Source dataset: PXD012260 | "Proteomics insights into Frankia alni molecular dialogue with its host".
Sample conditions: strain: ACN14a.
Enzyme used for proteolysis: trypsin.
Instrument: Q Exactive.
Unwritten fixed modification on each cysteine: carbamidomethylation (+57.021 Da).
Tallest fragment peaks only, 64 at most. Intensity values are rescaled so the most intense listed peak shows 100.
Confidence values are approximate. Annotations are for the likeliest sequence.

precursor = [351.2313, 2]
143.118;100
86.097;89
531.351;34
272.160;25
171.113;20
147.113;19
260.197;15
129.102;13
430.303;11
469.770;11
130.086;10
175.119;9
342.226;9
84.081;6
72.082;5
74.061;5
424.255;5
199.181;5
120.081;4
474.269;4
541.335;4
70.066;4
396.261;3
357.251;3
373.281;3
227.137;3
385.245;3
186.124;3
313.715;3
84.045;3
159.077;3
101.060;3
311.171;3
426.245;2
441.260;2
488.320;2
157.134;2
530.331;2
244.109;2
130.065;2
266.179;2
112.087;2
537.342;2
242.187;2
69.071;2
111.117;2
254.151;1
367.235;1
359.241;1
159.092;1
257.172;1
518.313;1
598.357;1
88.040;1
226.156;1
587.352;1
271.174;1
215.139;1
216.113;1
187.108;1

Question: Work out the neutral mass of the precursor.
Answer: 700.448 Da, which is the difference m/z − 1.00728 multiplied by 2.

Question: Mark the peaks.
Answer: 147.113 -> y1, 260.197 -> y2, 373.281 -> y3, 430.303 -> y4, 531.351 -> y5, 266.179 -> y5^2+, 171.113 -> b2, 272.160 -> b3, 129.102 -> y1-H2O, 130.086 -> y1-NH3, 242.187 -> y2-H2O, 257.172 -> y5-H2O^2+, 313.715 -> y6-H2O^2+, 254.151 -> b3-H2O, 311.171 -> b4-H2O, 424.255 -> b5-H2O, 537.342 -> b6-H2O, 143.118 -> a2, 342.226 -> p-H2O^2+, 159.077 -> internal TG, 215.139 -> internal LT, 385.245 -> internal LTGL, 74.061 -> immonium T, 84.081 -> immonium K-NH3, 86.097 -> immonium L/I

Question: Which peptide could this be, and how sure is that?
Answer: GLTGLIK - very high

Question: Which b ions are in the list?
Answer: b2 and b3.

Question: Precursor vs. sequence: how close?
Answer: Theoretical m/z 351.2314; mass error -0.4 ppm.